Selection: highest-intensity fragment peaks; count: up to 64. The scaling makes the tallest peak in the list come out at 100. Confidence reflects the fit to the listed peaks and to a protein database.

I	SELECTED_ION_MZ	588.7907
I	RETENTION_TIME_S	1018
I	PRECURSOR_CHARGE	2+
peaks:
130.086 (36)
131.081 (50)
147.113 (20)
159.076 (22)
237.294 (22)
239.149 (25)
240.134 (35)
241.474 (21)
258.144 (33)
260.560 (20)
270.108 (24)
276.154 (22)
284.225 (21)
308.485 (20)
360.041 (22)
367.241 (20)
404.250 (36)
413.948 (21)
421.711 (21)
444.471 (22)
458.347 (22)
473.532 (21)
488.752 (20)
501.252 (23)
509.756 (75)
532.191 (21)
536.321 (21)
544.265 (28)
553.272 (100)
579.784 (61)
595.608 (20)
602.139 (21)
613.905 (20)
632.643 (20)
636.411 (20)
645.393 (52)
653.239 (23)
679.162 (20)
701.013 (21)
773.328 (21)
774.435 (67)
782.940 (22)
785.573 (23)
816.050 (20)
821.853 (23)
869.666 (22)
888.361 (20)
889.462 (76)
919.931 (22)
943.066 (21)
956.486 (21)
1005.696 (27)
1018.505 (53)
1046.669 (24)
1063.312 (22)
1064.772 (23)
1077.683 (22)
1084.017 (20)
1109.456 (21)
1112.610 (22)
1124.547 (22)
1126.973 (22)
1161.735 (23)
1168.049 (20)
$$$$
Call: ASEDELQKEK 99%
Mods: none; Calculated monoisotopic mass: 1175.5670 Da; Explained intensity: 44%; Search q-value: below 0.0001; Measured neutral mass: 1175.567 Da; Residues whose order the peaks leave open: L6-Q7
Assigned peaks:
mz,ion
147.113,y1
276.154,y2
404.250,y3
645.393,y5
774.435,y6
889.462,y7
1018.505,y8
509.756,y8++
553.272,y9++
159.076,b2
532.191,b5
773.328,b7
130.086,y1-NH3
258.144,y2-H2O
544.265,y9-H2O++
270.108,b3-H2O
131.081,a2
579.784,precursor-H2O++

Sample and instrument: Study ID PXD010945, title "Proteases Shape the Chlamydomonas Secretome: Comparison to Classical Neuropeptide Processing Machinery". The biological material was derived from Chlamydomonas reinhardtii. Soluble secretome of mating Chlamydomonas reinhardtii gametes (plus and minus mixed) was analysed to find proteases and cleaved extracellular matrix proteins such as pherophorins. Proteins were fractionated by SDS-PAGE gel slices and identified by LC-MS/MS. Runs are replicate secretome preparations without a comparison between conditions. Sample details: material: soluble secretome of mating gametes; extract: SDS-PAGE gel slice, tryptic digest. Digestion: trypsin. Tandem mass spectra were obtained on Orbitrap Fusion.